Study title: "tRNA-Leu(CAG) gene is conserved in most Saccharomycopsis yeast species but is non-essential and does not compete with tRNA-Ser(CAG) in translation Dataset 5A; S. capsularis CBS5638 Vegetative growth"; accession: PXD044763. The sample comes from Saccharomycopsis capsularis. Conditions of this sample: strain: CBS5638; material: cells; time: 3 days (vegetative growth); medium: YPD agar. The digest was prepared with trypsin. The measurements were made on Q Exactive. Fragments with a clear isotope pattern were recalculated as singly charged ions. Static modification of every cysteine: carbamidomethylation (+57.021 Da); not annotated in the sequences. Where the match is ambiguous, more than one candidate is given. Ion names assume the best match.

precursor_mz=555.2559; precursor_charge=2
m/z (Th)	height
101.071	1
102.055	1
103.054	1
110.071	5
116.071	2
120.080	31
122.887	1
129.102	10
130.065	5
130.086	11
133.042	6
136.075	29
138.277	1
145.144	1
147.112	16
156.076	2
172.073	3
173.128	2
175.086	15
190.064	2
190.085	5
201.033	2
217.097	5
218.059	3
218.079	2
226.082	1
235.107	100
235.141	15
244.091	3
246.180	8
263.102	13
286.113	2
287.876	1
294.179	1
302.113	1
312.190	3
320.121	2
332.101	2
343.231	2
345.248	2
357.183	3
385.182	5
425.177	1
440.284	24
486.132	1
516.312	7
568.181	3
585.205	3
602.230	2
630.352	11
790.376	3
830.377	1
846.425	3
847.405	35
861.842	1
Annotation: 147.112 is y1, 246.180 is y2, 345.248 is y3, 516.312 is y5, 630.352 is y6, 790.376 is y7, 847.405 is y8, 263.102 is b2, 320.121 is b3, 129.102 is y1-H2O, 130.086 is y1-NH3, 830.377 is y8-NH3, 302.113 is b3-H2O, 235.107 is a2, 190.064 is int(GC-CO), 218.059 is int(GC), 286.113 is int(NGN), 332.101 is int(GCN), 385.182 is int(NGNV), 120.080 is imm. F, 133.042 is imm. C(cam)
Shortlist:
1. DFGCNGNVVK | very high
Mods: only the fixed ones
Bond coverage: 7 of 9
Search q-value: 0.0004
Protein: Translation initiation factor eIF1 (DASC09_053930, A0AAV5QVD0)
Neutral mass: 1108.497 Da